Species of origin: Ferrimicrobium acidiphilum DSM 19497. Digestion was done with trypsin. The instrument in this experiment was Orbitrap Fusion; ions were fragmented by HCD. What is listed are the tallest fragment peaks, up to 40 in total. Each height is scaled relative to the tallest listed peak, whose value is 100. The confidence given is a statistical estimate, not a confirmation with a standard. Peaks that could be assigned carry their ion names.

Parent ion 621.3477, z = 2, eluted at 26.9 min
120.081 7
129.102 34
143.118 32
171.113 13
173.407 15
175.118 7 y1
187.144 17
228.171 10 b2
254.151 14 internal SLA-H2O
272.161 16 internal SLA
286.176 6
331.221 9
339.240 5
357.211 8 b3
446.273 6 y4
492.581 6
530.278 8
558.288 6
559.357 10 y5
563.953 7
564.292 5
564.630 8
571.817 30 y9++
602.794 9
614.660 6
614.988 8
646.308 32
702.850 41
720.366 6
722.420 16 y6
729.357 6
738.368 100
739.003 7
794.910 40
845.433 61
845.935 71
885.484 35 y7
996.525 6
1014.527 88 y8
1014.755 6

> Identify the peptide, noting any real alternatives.
VKEYYLSLAR
Estimated probability: 0.99
Other contenders: none close